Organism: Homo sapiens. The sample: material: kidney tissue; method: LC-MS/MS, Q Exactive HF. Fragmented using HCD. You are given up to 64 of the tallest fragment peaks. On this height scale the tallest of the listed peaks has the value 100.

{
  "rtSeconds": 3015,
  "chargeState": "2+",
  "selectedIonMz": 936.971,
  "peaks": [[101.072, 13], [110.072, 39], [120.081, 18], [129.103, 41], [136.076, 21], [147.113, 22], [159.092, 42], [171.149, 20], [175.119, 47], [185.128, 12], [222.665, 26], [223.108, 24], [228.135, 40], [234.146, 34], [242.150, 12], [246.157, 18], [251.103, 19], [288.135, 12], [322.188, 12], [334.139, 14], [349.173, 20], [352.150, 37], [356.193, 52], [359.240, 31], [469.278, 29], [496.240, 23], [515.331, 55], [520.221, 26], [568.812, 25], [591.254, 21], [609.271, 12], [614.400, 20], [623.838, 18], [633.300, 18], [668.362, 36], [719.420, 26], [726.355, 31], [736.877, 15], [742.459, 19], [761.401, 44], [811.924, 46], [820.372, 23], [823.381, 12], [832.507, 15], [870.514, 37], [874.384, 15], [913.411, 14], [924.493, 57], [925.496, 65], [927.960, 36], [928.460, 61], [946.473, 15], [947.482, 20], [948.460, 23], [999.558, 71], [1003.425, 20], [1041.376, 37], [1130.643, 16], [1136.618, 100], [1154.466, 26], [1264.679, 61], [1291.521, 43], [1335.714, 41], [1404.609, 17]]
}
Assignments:
101.07 → Q immonium
110.07 → H immonium
136.08 → Y immonium
159.09 → W immonium
175.12 → y1
185.13 → internal LA
223.11 → a2
228.14 → internal QV
246.16 → y2
251.10 → b2
288.14 → internal TW
334.14 → b3-H2O
352.15 → b3
356.19 → internal QQV
359.24 → y3
515.33 → y5
520.22 → b4-H2O
568.81 → y10++
591.25 → b5-H2O
609.27 → b5
614.40 → y6
623.84 → y11-H2O++
668.36 → y12++
742.46 → y7
761.40 → y13++
811.92 → y14++
870.51 → y8
874.38 → b7
927.96 → p-H2O++
928.46 → p-NH3++
999.56 → y9
1003.43 → b8
1136.62 → y10
1264.68 → y11
1335.71 → y12
Assignment: SYTWAQHEQQVGVLAR
Estimated probability: 99%
Monoisotopic mass: 1871.9278 Da; Matched intensity: 62%; Bond coverage: 13 of 15; Neutral mass: 1871.927 Da; Order taken from the database: S1-Y2, G12-V13